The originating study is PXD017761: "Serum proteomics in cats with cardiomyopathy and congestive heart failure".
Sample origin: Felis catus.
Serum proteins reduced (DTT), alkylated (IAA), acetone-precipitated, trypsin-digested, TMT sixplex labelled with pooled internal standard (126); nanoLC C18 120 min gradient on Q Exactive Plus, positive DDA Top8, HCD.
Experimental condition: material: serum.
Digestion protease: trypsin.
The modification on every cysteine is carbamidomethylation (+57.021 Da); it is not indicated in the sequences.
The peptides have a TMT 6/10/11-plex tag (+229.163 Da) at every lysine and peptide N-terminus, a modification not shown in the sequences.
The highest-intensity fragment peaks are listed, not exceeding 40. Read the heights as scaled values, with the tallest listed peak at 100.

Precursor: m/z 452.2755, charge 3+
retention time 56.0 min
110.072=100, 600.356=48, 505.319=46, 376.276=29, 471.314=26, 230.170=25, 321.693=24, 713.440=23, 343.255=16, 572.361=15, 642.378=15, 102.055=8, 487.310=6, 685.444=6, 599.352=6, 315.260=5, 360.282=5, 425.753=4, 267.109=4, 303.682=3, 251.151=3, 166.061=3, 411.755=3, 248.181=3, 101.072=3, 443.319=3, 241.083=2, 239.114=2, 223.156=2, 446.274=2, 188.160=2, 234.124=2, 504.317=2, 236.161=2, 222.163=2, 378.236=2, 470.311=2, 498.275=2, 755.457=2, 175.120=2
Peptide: LQELHEK (0.99)
Modifications: only the fixed ones
Formula: C55[13C]8H105N13[15N]2O17
Theoretical neutral mass: 1353.8022 Da
Error: +1.8 ppm
Organism: Felis catus
Peak identities:
Imm-Q	101.072
Imm-E	102.055
Imm-H	110.072
int(LH-CO)	223.156
intact tag	230.170
int(HE-CO)	239.114
int(LH)	251.151
int(HE)	267.109
a1	315.260
y3++	321.693
b1	343.255
y1	376.276
y4++	378.236
b5++	425.753
a2	443.319
prec-H2O+++	446.274
b2	471.314
y2-H2O	487.310
y6-NH3++	498.275
y2	505.319
a3	572.361
b3	600.356
y3	642.378
a4	685.444
b4	713.440
y4	755.457